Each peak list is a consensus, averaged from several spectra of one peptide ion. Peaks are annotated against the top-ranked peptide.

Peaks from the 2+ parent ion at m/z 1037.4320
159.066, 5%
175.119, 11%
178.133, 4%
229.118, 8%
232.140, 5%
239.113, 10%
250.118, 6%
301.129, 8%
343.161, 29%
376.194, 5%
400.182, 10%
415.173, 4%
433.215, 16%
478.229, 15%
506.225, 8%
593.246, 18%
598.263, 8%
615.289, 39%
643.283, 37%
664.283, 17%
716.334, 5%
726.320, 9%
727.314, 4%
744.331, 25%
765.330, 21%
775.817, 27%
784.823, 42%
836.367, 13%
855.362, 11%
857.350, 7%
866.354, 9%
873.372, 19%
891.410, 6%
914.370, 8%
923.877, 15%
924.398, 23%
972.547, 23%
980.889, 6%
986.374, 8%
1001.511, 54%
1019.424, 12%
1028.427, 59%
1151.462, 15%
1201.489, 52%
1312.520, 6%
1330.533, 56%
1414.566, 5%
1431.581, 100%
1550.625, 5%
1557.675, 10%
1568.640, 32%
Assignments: 175.119: y1, 232.140: y2, 376.194: y4, 433.215: y5, 593.246: y6, 664.283: y7, 765.330: y8, 836.367: y9, 1201.489: y12, 1330.533: y13, 1431.581: y14, 1568.640: y15, 784.823: y15(2+), 866.354: y16(2+), 980.889: y18(2+), 229.118: b2, 343.161: b3, 506.225: b4, 643.283: b5, 744.331: b6, 873.372: b7, 1151.462: b9, 1312.520: y13-18, 1414.566: y14-17, 1550.625: y15-18, 775.817: y15-18(2+), 857.350: y16-18(2+), 914.370: y17-18(2+), 726.320: b6-18, 855.362: b7-18, 478.229: a4, 615.289: a5, 716.334: a6, 1028.427: parent-18(2+), 239.113: internal HT, 301.129: internal YH, 415.173: internal NYH, 727.314: b6-18 M+1
Candidate: LDNYHTEYDSATAC[+57.0215]GGSGR (99%)
Formula: C84H124N26O34S | Calculated monoisotopic mass: 2072.8494 Da | Intensity explained: 81%

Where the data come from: Sample source (organism): Escherichia coli. The method of fragmentation was HCD.